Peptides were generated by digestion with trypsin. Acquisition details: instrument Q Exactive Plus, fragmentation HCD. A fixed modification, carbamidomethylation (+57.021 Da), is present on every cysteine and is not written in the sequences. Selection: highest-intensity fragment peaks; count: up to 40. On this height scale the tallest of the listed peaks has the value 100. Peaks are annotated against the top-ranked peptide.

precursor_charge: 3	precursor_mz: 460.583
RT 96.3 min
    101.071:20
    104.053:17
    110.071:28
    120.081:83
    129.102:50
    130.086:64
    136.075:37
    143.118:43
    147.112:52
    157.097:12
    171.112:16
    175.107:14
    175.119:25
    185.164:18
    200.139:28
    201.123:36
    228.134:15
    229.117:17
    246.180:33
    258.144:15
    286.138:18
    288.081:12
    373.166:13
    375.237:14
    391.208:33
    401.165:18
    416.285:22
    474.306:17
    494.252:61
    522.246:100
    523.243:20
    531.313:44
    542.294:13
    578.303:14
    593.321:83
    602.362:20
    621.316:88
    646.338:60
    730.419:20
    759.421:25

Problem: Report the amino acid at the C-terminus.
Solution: It is lysine (K).

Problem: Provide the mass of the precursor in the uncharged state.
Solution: 1378.727 Da, the result of (m/z minus 1.00728) times 3.

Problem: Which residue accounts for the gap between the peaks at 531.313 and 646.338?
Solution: Taking the difference yields 115.025, in agreement with aspartate (D), residue mass 115.027.

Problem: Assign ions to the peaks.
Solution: 522.246 is b4 | 621.316 is b5 | 120.081 is imm(F) | 593.321 is a5 | 130.086 is y1-17 | 494.252 is a4 | 646.338 is y6 | 147.112 is y1 | 129.102 is y1-18 | 531.313 is y5 | 143.118 is int GI-28 | 201.123 is int ID-28 | 246.180 is y2 | 391.208 is b3 | 759.421 is y7 | 416.285 is y4 | 286.138 is int N[Deamidated]GI | 401.165 is int IDN[Deamidated]G | 104.053 is imm(M) | 229.117 is int ID | 171.112 is int GI | 288.081 is int DN[Deamidated]G

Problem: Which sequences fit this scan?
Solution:
1. RFSMVIDN[Deamidated]GIVK	0.99

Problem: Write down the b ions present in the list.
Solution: b3, b4 and b5.

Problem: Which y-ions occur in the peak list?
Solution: y1, y2, y4, y5, y6 and y7.